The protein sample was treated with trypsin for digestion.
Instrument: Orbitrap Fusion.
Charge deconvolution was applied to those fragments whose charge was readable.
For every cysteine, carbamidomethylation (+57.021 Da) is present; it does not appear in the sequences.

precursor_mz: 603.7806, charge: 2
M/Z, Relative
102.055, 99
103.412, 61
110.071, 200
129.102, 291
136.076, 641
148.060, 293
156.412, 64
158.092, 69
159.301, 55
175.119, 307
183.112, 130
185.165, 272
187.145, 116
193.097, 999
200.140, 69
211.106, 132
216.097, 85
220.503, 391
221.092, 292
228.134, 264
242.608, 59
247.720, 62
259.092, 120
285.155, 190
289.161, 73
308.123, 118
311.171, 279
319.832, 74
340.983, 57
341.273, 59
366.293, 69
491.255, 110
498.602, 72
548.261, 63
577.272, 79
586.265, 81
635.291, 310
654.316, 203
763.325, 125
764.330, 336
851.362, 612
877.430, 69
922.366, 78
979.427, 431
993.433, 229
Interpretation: LNGASESCVNR - 99%
Error: +0.6 ppm
Explained intensity: 35%
Bonds covered: 8 of 10
Precursor neutral mass: 1205.547 Da
Order not fixed by the main ion series: L1-N2, C8-V9
Labelled peaks: 102.055 (Imm-E); 158.092 (y(1)-NH3+); 175.119 (y(1)+); 200.140 (a(2)+); 211.106 (b(2)-NH3+); 216.097 (int. GAS); 228.134 (b(2)+); 285.155 (b(3)+); 289.161 (y(2)+); 548.261 (y(4)+); 635.291 (y(5)+); 764.330 (y(6)+); 851.362 (y(7)+); 979.427 (y(9)+)